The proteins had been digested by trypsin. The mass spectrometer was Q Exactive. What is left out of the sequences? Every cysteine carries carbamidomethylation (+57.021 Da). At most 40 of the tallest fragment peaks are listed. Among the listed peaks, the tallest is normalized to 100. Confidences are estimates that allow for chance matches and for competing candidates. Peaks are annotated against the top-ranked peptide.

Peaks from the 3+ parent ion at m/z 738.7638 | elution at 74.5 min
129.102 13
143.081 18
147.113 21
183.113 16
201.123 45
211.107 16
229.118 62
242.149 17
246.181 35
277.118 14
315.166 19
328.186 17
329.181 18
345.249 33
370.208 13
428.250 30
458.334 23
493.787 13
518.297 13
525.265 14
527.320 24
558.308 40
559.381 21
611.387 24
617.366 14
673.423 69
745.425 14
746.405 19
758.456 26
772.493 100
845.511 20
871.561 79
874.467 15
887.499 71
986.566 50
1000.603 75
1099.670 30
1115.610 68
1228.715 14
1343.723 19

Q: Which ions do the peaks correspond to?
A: [(129.10, "y1-H2O"), (143.08, "b2"), (147.11, "y1"), (201.12, "internal-EV-CO"), (211.11, "internal-EV-H2O"), (229.12, "internal-EV"), (242.15, "b3"), (246.18, "y2"), (277.12, "internal-FE"), (315.17, "internal-VNT"), (328.19, "internal-VEV"), (329.18, "internal-NTL"), (345.25, "y3"), (370.21, "b4"), (428.25, "internal-VNTL"), (458.33, "y4"), (493.79, "b9^2"), (518.30, "internal-KLFE"), (558.31, "b10^2"), (559.38, "y5"), (611.39, "b6"), (673.42, "y6"), (758.46, "b7"), (772.49, "y7"), (871.56, "y8"), (887.50, "b8"), (986.57, "b9"), (1000.60, "y9"), (1099.67, "y10"), (1115.61, "b10"), (1228.72, "y11"), (1343.72, "b12")]

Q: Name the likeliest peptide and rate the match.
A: AAVQKLFEVEVEVVNTLVVK (prob. 0.99)

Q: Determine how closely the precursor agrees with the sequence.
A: Referenced to the computed m/z of 738.7630, the error is +1.1 ppm.